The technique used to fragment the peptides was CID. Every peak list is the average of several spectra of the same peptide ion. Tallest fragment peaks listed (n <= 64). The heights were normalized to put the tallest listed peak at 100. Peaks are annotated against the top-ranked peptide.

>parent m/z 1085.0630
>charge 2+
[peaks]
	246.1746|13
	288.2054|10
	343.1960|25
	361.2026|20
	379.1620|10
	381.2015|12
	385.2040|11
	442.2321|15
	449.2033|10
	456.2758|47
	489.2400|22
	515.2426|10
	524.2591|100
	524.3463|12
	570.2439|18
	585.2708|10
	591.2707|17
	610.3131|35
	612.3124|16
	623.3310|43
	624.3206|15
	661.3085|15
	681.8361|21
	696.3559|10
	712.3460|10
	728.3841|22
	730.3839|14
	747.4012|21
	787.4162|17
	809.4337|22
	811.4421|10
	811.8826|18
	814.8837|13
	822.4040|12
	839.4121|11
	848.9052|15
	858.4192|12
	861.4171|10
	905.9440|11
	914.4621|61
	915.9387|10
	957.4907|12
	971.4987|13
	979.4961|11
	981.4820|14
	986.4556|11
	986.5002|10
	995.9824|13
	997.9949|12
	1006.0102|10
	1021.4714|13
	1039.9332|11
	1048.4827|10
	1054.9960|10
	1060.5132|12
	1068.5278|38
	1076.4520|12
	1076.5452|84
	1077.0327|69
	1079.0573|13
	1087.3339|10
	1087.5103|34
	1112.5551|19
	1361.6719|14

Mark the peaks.
246.1746  y2
361.2026  y3
524.2591  y4
623.3310  y5
809.4337  y7
1006.0102  y18^2+
343.1960  b4
456.2758  b5
728.3841  b8
1112.5551  b11
712.3460  y12-H2O^2+
848.9052  y15-NH3^2+
610.3131  b7-NH3
839.4121  b9-NH3
1076.5452  p-NH3^2+
1077.0327  p-NH3^2+ iso1

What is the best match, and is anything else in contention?
SAAIIGNTQQQTFSVVYDVK (0.99)

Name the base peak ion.
m/z 524.2591 represents y4, namely the last 4 residues (YDVK), charge 1+.

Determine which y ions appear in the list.
y2, y3, y4, y5, y7 and y18.

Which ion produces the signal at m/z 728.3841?
At m/z 728.3841: b8, corresponding to the first 8 residues (SAAIIGNT), charge 1+.

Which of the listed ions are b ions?
b4, b5, b8 and b11.